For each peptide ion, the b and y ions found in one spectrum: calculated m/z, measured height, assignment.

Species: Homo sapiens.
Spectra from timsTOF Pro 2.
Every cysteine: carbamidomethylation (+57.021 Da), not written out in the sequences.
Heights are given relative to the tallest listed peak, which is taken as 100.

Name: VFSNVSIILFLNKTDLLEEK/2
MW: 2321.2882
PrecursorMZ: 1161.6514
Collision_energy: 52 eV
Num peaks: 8
405.1980 32 y3+
518.2820 39 y4+
547.2875 100 b5+
631.3661 35 y5+
1120.6401 23 b10+
1349.7311 81 y11+
1575.8993 19 y13+
1576.9098 40 b14+

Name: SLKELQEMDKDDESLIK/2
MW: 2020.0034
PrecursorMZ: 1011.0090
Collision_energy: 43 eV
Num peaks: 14
260.1969 100 y2+
458.2609 16 b4+
460.3130 56 y4+
571.3450 33 b5+
589.3555 83 y5+
828.4462 36 b7+
947.5044 71 y8+
1062.5314 63 y9+
1074.5135 64 b9+
1193.5718 14 y10+
1202.6085 64 b10+
1317.6355 16 b11+
1322.6144 16 y11+
1692.7997 14 y14+

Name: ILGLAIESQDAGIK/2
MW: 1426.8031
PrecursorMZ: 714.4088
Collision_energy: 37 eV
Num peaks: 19
227.1754 27 b2+
284.1969 96 b3+
317.2183 36 y3+
388.2554 44 y4+
397.2809 7 b4+
468.3181 61 b5+
503.2824 16 y5+
581.4021 14 b6+
631.3409 3 y6+
718.3730 67 y7+
847.4156 100 y8+
925.5353 5 b9+
960.4996 32 y9+
1031.5367 25 y10+
1111.5994 10 b11+
1144.6208 18 y11+
1168.6208 15 b12+
1201.6423 46 y12+
1314.7263 22 y13+

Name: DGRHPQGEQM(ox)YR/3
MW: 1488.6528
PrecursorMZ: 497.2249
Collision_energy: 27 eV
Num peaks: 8
329.1568 27 b3+
346.1672 88 b6++
374.6779 67 b7++
466.2157 100 b4+
503.2285 53 b9++
512.7295 74 y8++
613.2762 12 y4+
799.3403 64 y6+

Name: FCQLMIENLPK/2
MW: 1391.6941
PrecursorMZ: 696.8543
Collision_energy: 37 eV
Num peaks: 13
244.1656 14 y2+
308.1064 70 b2+
357.2496 74 y3+
436.1649 100 b3+
471.2926 49 y4+
549.2490 56 b4+
600.3351 92 y5+
680.2895 14 b5+
713.4192 55 y6+
844.4597 73 y7+
957.5438 70 y8+
1036.4591 16 b8+
1085.6023 86 y9+

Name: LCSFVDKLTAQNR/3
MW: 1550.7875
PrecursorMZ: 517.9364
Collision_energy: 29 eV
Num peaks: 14
289.1619 29 y2+
417.2205 32 y3+
473.2592 38 y8++
488.2576 11 y4+
522.7935 54 y9++
589.3052 77 y5+
596.3276 69 y10++
639.8437 55 y11++
702.3893 72 y6+
830.4843 23 y7+
850.4128 9 b7+
945.5112 100 y8+
1044.5796 9 y9+
1191.6481 27 y10+